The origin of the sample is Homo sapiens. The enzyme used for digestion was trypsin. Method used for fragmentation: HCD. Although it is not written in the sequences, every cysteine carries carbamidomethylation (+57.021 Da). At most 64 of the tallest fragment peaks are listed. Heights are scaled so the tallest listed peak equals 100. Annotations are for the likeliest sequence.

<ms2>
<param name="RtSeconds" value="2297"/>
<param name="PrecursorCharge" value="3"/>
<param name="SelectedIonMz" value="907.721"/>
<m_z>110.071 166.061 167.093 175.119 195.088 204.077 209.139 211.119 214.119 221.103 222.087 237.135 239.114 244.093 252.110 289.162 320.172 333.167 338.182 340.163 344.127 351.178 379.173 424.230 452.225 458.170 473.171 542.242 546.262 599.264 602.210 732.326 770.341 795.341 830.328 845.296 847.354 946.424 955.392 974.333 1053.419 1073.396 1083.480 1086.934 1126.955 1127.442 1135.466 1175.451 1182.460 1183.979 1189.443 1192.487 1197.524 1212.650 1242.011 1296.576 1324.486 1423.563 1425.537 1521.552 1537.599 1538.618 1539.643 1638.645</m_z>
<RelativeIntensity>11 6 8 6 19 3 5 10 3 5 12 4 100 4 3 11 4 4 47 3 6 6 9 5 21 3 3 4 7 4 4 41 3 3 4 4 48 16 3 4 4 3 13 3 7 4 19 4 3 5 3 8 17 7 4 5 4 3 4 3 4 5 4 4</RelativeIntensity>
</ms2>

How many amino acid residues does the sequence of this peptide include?
A total of 23 residues.

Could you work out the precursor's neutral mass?
2720.141 Da, where the mass equals 3 times (m/z − 1.00728).

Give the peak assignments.
239.114,b2
847.354,y7
338.182,b3
732.326,y6
452.225,b4
1135.466,y19++
1197.524,y10
946.424,y8
1083.480,y9
289.162,y2
110.071,H immonium
211.119,a2
1192.487,y20++
546.262,y4
1126.955,y19-NH3++
175.119,y1
344.127,PMD internal
351.178,HVN internal
1183.979,y20-NH3++
1296.576,y11
209.139,HV-CO internal
221.103,b2-H2O
424.230,a4
599.264,y10++
830.328,y7-NH3
542.242,y9++
1053.419,b9
1242.011,y21++
237.135,HV internal
244.093,EN internal
320.172,b3-H2O
602.210,PMDEE internal
1182.460,b10
252.110,NH internal
795.341,b7
473.171,PMDE internal
214.119,VN internal
1086.934,y18++
955.392,y16-NH3++
458.170,NPMD internal
770.341,y13++

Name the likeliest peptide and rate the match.
THVNPMDEEENEVNHVN(+0.98)GEQENR (very high, 99%)

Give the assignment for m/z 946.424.
mz=946.424; ion=y8; description=the last 8 residues (VNGEQENR), charge 1+